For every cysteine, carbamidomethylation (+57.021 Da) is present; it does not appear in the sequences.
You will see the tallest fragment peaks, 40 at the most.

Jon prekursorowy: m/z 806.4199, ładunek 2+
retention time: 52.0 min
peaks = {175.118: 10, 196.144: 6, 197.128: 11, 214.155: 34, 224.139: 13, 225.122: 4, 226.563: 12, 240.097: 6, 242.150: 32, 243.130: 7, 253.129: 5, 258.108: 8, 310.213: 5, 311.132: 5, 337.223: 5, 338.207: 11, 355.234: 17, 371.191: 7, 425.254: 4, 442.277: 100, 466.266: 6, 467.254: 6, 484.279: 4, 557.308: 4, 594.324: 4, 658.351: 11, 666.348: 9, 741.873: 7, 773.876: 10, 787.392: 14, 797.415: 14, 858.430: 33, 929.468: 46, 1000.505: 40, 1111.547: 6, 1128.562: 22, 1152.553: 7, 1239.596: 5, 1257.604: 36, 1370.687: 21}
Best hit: QLIEQAAAETDPAVR 99%
Modified residues: none; Molecular formula: C68H114N20O25; Calculated mass: 1610.8264 Da; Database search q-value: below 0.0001; Protein match: ABC-type dipeptide transport system, periplasmic component (Ferpe_0761, H9UBI5); Species: Fervidobacterium pennivorans
Labelled peaks: y(1) = 175.118 | y(4) = 442.277 | y(5) = 557.308 | y(6) = 658.351 | y(7) = 787.392 | y(8) = 858.430 | y(9) = 929.468 | y(10) = 1000.505 | y(11) = 1128.562 | y(12) = 1257.604 | y(13) = 1370.687 | b(2) = 242.150 | b(3) = 355.234 | b(4) = 484.279 | y(4)-NH3 = 425.254 | y(12)-H2O = 1239.596 | b(2)-H2O = 224.139 | b(2)-NH3 = 225.122 | b(3)-H2O = 337.223 | b(3)-NH3 = 338.207 | b(4)-H2O = 466.266 | b(4)-NH3 = 467.254 | b(5)-H2O = 594.324 | b(6)-NH3 = 666.348 | b(11)-H2O = 1152.553 | a(2) = 214.155 | p-H2O^2 = 797.415 | internal EQ-H2O = 240.097 | internal EQ = 258.108 | internal IEQ = 371.191

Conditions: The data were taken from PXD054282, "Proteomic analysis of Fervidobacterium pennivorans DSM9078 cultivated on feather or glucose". Biological source: Fervidobacterium pennivorans DSM 9078. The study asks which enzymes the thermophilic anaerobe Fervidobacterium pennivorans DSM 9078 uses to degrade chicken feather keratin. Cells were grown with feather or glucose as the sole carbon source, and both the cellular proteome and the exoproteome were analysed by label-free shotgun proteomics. Conditions of this sample: strain: DSM 9078; genome: CP003260. The protein sample was treated with trypsin for digestion. Analysis was carried out on Orbitrap Exploris 480.